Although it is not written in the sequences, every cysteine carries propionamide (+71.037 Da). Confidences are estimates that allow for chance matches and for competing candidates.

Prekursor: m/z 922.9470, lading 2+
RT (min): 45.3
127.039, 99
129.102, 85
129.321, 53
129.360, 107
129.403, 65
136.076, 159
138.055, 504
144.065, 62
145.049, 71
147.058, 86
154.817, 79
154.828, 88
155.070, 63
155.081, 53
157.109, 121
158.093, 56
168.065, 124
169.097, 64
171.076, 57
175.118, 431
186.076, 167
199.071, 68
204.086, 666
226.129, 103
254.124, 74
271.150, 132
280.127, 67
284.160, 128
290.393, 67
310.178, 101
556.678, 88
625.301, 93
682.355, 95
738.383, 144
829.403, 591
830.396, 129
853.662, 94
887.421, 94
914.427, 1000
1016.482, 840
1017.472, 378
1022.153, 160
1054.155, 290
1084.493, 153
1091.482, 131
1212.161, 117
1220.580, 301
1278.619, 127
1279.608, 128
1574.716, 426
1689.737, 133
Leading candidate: RNPQELYDVYCFAR
Confidence in the match: 90%
Mods: only the fixed ones
Molecular formula: C82H121N23O24S
Calculated mass: 1843.8676 Da
Cleavages seen: 6 of 13
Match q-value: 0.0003
From protein: Neurocan core protein (NCAN, O14594)
Location: 243-256
Species: Homo sapiens
Observed mass: 1843.879 Da
Residues the ladder does not order: R1-N2, P3-E5, Y7-D8, V9-Y10, C11-A13
Interpreted peaks: y1 175.118, y6 829.403, y9 1220.580, y12 1574.716, b2 271.150, b5 625.301, b6 738.383, b8 1016.482, b10 1278.619, y1-H2O 157.109, y1-NH3 158.093, b2-NH3 254.124, precursor-NH3++ 914.427, immonium Y 136.076

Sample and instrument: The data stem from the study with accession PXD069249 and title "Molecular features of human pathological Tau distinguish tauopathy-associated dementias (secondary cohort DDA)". The sample was taken from Homo sapiens. The sample: material: brain tissue, Brodmann area 39; extract: sarkosyl-insoluble fraction; clinical group: progressive supranuclear palsy. The protein sample was treated with trypsin for digestion. Acquisition details: instrument Q Exactive HF, fragmentation HCD.